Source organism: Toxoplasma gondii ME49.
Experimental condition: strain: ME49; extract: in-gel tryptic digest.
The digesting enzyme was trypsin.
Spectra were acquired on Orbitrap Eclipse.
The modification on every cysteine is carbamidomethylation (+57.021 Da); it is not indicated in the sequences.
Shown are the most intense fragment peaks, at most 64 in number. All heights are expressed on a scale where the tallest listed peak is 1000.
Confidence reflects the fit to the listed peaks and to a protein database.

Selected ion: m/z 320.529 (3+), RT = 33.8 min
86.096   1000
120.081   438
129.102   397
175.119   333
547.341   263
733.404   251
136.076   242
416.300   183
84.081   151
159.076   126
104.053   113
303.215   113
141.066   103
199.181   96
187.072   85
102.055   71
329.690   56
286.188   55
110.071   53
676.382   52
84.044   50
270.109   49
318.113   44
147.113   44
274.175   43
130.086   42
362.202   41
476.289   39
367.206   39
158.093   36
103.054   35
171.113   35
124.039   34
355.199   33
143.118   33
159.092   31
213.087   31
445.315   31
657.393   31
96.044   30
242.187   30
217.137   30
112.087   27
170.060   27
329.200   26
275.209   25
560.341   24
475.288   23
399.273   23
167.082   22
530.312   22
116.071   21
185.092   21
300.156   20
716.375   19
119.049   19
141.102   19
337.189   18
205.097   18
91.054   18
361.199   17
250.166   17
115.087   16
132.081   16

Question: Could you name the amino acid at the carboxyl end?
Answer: R (arginine).

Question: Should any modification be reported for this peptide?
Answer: None.

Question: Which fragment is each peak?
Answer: 84.044 [imm(E-H2O)]; 84.081 [imm(K-NH3)]; 86.096 [imm(L/I)]; 102.055 [imm(E)]; 104.053 [imm(M)]; 112.087 [imm(R-NH3)]; 143.118 [int(IG-CO)]; 158.093 [y1-NH3]; 159.076 [int(GE-CO)]; 171.113 [int(IG)]; 175.119 [y1]; 187.072 [int(GE)]; 199.181 [a2]; 242.187 [int(LK)]; 274.175 [y4^2]; 286.188 [y2-NH3]; 300.156 [int(IGE)]; 303.215 [y2]; 318.113 [int(GEM)]; 329.690 [y5-H2O^2]; 367.206 [y6^2]; 399.273 [y3-NH3]; 416.300 [y3]; 530.312 [y4-NH3]; 547.341 [y4]; 676.382 [y5]; 716.375 [y6-NH3]; 733.404 [y6]

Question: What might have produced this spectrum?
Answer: LIGEMLKR (confident)

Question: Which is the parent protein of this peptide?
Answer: Tetratricopeptide repeat-containing protein (TGME49_255340, A0A125YQ18), residues 77 to 84.

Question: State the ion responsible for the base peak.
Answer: Ion imm(L/I) is the peak at m/z 86.096: the immonium ion of leucine or isoleucine.